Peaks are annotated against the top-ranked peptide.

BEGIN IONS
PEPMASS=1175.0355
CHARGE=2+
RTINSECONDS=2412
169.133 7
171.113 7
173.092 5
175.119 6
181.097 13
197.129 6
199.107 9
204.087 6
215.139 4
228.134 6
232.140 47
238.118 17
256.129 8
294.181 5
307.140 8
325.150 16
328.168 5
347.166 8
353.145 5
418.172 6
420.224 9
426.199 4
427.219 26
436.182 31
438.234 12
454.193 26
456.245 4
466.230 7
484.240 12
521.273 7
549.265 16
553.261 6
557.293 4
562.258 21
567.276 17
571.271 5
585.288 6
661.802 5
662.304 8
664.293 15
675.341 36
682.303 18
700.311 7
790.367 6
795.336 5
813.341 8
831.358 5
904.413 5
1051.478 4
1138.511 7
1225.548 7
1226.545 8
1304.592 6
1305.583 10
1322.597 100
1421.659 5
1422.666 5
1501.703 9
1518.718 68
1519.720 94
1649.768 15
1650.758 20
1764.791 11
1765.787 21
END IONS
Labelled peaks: {"y(1) +R": 175.119, "y(2) +G": 232.140, "y(3) +D": 347.166, "y(5) +SQ": 562.258, "y(6) +I": 675.341, "y(7) +D": 790.367, "y(8) +N": 904.413, "y(9) +F": 1051.478, "y(10) +S": 1138.511, "y(11) +S": 1225.548, "y(12) +P": 1322.597, "y(12)(2+)": 661.802, "y(13) +V": 1421.659, "y(14) +P": 1518.718, "y(15) +M": 1649.768, "y(16) +D": 1764.791, "b(6)": 585.288, "b(7) +D": 700.311, "b(8) +M": 831.358, "y(12)-18": 1304.592, "y(12)-17": 1305.583, "y(14)-17": 1501.703, "b(4)-18": 353.145, "b(5)-18": 454.193, "b(6)-18": 567.276, "b(7)-18": 682.303, "b(8)-18": 813.341, "a(6)": 557.293, "internal PV-28": 169.133, "internal PT-28": 171.113, "internal PT-18": 181.097, "internal PV": 197.129, "internal PT": 199.107, "internal TL": 215.139, "internal GPT-18": 238.118, "internal GPT": 256.129, "internal PVP": 294.181, "internal MPV": 328.168, "internal PTLD": 427.219, "internal SSFN": 436.182, "y(11) isotope": 1226.545, "y(13) isotope": 1422.666, "y(14) isotope": 1519.720, "y(15) isotope": 1650.758, "y(16) isotope": 1765.787}
Rank 1: ESGPTLDMPVPSSFNDISQDGR (firm)
Modified residues: none | Formula: C98H153N27O38S | Calculated monoisotopic mass: 2348.0591 Da | Error: -1.1 ppm | Intensity explained: 83% | Cleavages seen: 15 of 21 | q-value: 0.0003

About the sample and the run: Proteins were cut into peptides with trypsin. MS/MS on Q Exactive, fragmentation by HCD.